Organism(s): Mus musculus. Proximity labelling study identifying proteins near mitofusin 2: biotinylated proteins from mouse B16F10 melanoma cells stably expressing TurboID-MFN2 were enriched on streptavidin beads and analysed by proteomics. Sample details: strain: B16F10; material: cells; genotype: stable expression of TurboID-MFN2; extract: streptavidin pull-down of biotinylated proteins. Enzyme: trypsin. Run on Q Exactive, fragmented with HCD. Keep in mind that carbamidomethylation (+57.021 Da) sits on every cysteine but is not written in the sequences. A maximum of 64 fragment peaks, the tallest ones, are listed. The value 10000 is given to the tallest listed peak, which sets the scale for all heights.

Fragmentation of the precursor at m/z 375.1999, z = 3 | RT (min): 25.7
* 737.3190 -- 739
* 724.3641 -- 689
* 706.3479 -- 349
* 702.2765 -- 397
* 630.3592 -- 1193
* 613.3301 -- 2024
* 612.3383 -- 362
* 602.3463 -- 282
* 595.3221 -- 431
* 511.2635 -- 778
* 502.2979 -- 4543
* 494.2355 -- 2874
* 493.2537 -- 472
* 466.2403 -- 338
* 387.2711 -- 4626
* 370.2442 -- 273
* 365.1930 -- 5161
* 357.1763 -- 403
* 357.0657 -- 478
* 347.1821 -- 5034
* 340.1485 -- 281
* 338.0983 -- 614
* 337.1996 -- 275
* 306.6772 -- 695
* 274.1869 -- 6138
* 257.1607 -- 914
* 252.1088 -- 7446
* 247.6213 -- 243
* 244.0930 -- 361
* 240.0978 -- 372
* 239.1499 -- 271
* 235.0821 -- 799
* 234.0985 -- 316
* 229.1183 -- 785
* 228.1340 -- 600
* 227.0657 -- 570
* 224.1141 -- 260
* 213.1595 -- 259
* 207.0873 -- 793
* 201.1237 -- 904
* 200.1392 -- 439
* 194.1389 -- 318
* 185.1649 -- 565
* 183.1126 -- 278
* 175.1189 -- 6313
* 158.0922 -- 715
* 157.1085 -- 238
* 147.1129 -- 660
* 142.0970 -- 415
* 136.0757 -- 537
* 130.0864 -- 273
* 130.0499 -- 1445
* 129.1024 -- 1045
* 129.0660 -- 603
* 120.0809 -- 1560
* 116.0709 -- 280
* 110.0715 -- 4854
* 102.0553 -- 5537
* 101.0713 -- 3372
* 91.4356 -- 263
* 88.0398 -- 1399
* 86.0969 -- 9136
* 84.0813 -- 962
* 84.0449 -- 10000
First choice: HNLEQDLVR [firm]
Mods: none; Elemental formula: C47H78N16O16; Protein match: Serine/threonine-protein kinase TAO1 (Taok1, Q5F2E8); Location: 627-635; Taxon: Mus musculus; Measured neutral mass: 1122.578 Da; Residues whose order the peaks leave open: H1-N2
Identified fragments:
imm(E-H2O) 84.0449
imm(L/I) 86.0969
imm(D) 88.0398
imm(Q) 101.0713
imm(E) 102.0553
imm(H) 110.0715
y1-H2O 157.1085
y1-NH3 158.0922
y1 175.1189
internal LV-CO 185.1649
y3^2 194.1389
internal NL-CO 200.1392
internal DL-CO 201.1237
internal LV 213.1595
a2 224.1141
internal NL 228.1340
internal DL 229.1183
b2-H2O 234.0985
b2-NH3 235.0821
internal QD 244.0930
b4^2 247.6213
b2 252.1088
y2-NH3 257.1607
y2 274.1869
y5-H2O^2 306.6772
a3 337.1996
b3-H2O 347.1821
internal NLE 357.1763
b3 365.1930
y3-NH3 370.2442
y3 387.2711
a4 466.2403
b4 494.2355
y4 502.2979
y5-NH3 613.3301
y5 630.3592
b6 737.3190